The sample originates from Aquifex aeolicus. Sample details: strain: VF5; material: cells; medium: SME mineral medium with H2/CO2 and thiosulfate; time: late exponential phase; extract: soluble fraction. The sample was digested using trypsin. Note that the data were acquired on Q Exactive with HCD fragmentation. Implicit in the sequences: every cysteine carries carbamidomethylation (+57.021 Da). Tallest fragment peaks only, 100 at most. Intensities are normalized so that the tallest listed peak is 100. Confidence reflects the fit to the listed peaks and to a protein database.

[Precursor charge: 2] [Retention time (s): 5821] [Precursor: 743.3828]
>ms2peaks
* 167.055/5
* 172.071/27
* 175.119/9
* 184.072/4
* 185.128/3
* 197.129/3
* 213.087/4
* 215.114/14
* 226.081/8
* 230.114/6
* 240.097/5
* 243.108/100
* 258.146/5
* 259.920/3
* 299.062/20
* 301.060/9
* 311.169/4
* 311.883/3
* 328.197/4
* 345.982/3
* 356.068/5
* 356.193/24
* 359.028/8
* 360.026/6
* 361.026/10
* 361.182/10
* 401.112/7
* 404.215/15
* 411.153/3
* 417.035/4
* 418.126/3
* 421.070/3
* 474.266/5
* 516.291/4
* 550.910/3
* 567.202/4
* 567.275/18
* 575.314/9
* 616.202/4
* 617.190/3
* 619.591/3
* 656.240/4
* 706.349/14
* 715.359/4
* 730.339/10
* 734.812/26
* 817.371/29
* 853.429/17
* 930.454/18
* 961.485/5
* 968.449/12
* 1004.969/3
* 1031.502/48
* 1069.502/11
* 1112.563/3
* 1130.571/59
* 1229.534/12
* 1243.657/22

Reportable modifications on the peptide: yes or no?
No, none.

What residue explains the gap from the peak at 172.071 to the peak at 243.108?
Gap: 71.037 | Match: alanine (A) | Residue mass: 71.037

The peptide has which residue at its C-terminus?
Lysine (K)

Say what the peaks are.
404.215 y4
567.275 y5
730.339 y6
817.371 y7
930.454 y8
1031.502 y9
1130.571 y10
1243.657 y11
172.071 b2
243.108 b3
356.193 b4
258.146 y2-H2O
1112.563 y10-H2O
226.081 b3-NH3
215.114 a3
328.197 a4
185.128 int AI

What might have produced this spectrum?
NGAIVTLSYYGAEK (prob. 99%)
Likely interfering peptide: QECTDFMTIADR (2+, m/z 743.82): y1 175.119, y3 361.182, y4 474.266, y5 575.314, y8 968.449, y9 1069.502, y10 1229.534